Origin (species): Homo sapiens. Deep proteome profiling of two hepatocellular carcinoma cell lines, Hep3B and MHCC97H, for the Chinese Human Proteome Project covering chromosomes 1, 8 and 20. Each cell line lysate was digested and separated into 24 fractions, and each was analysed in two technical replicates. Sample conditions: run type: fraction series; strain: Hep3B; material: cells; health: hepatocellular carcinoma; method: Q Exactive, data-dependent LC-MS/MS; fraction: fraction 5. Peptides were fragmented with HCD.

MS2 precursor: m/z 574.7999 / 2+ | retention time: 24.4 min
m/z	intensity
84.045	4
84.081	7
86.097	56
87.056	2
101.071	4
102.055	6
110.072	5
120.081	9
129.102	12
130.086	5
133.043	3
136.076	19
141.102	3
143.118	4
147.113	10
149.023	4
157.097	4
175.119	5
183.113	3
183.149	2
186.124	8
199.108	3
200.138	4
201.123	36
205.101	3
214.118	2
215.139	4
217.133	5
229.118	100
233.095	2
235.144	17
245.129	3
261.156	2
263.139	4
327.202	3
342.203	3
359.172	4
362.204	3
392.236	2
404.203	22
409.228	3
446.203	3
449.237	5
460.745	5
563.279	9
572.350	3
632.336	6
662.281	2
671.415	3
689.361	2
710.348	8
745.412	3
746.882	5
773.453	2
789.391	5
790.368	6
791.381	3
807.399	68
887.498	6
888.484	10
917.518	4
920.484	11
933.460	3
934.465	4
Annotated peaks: 147.11 = y1 +K | 261.16 = y2 +N | 362.20 = y3 +T | 449.24 = y4 +S | 563.28 = y5 +N | 710.35 = y6 +F | 807.40 = y7 +P | 404.20 = y7++ | 920.48 = y8 +I | 460.75 = y8++ | 229.12 = b2 +VE | 342.20 = b3 +I | 129.10 = y1-H2O | 130.09 = y1-NH3 | 789.39 = y7-H2O | 790.37 = y7-NH3 | 201.12 = a2 | 217.13 = int. PF-CO | 245.13 = int. PF | 359.17 = int. PFN | 446.20 = int. PFNS | 84.05 = E-H2O immonium | 84.08 = K-NH3 immonium | 86.10 = L/I immonium | 87.06 = N immonium | 102.06 = E immonium | 120.08 = F immonium
First choice: VEIPFNSTNK [0.99]
Modifications: none
Molecular formula: C51H81N13O17
Precursor mass error: -1.8 ppm
Organism: Homo sapiens
Measured neutral mass: 1147.585 Da